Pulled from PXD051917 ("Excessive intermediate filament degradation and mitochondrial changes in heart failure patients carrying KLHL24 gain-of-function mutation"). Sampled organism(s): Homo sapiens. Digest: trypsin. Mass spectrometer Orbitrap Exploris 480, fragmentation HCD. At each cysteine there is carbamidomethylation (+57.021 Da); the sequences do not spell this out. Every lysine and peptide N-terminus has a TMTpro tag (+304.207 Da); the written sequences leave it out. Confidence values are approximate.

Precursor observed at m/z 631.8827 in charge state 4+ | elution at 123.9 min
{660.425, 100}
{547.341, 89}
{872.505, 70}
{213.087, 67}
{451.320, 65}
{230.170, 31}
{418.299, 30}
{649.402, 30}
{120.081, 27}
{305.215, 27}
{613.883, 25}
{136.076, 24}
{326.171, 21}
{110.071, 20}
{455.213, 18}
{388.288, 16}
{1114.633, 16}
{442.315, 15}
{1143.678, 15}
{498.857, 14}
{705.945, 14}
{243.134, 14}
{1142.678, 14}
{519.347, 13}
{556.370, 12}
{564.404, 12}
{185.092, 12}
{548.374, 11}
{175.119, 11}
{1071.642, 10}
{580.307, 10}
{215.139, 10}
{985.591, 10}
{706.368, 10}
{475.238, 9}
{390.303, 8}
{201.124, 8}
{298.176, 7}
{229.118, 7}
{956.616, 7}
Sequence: IEIPDLELADDLKK 0.99
Mods: only the fixed ones
Chemical formula: C96[13C]21H197N19[15N]6O34
Calculated mass: 2523.4981 Da
Bonds covered: 12 of 13
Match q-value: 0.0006
Source protein: Titin (TTN, Q8WZ42)
Location: 30368-30381
Taxon: Homo sapiens
Neutral mass: 2523.502 Da
Residues whose order the peaks leave open: P4-D5
What each peak is:
int. PD-CO	185.092
int. DL-CO	201.124
int. PD	213.087
int. EI-CO	215.139
int. DL	229.118
int. EI	243.134
intact tag	305.215
int. IPD	326.171
a1	390.303
b1	418.299
y2(2+)	442.315
y1	451.320
int. EIPD	455.213
y3(2+)	498.857
a2	519.347
b2	547.341
y4(2+)	556.370
y5(2+)	613.883
y6(2+)	649.402
b3	660.425
y7(2+)	705.945
b5	872.505
b6	985.591
b7	1114.633